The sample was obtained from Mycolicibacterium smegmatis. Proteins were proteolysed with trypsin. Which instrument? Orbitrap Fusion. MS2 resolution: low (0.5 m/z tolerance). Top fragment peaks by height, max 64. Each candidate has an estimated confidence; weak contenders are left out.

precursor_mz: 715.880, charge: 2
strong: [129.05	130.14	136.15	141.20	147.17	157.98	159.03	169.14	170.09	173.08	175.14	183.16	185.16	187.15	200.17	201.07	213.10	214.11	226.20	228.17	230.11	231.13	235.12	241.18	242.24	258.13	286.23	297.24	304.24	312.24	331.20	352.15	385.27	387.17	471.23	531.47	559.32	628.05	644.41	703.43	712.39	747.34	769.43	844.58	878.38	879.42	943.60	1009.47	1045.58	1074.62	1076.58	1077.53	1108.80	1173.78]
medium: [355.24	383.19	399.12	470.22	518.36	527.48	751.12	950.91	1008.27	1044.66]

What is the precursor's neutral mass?
The calculation (m/z − 1.00728) × 2 returns 1429.745 Da.

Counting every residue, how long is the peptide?
13 residues long.

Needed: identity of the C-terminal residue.
It is lysine (K).

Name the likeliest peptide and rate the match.
WAETVGLDVELAK
Certainty: 0.99

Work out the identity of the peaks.
y1 = 147.17; y3 = 331.20; y5 = 559.32; y8 = 844.58; y9 = 943.60; y10 = 1044.66; y11 = 1173.78; b2 = 258.13; b3 = 387.17; b6 = 644.41; y1-H2O = 129.05; y2-H2O = 200.17; y7-H2O++ = 385.27; b4-H2O = 470.22; b4-NH3 = 471.23; a2 = 230.11

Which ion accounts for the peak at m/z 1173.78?
The peak at m/z 1173.78 is y11: the last 11 residues (ETVGLDVELAK), charge 1+.

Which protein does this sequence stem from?
Fatty acid synthase (MSMEI_4637, I7GCU8), residues 311 to 323.

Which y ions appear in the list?
y1, y3, y5, y8, y9, y10 and y11.

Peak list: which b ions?
b2, b3 and b6.